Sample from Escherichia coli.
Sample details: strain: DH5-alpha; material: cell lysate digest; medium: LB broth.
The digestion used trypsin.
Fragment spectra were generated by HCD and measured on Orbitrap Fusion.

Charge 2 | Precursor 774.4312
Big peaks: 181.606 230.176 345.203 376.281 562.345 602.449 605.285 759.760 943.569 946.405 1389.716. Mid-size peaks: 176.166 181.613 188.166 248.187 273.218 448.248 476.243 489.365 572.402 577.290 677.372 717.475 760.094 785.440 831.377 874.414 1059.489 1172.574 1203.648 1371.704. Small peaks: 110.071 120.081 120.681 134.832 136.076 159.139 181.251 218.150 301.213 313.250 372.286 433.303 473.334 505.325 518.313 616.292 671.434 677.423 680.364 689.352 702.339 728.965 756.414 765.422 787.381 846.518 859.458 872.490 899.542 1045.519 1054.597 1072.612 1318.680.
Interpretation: (tmt)-DMEPEDLLK(tmt)
Reliability: 0.99
Molecular formula: C62[13C]8H116N12[15N]2O22S; Calculated monoisotopic mass: 1546.8318 Da; Share of listed intensity explained: 44%; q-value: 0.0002; Protein match: Nitrate/nitrite response regulator protein NarL (narL, P0AF30); Residues: 110-118; Taxon: Escherichia coli; Measured neutral mass: 1546.848 Da
Interpreted peaks: 345.203 [b1] | 376.281 [y1] | 448.248 [a2] | 476.243 [b2] | 489.365 [y2] | 577.290 [a3] | 602.449 [y3] | 605.285 [b3] | 702.339 [b4] | 717.475 [y4] | 765.422 [precursor-H2O 2+] | 831.377 [b5] | 846.518 [y5] | 943.569 [y6] | 946.405 [b6] | 1054.597 [y7-H2O] | 1059.489 [b7] | 1072.612 [y7] | 1172.574 [b8] | 1203.648 [y8]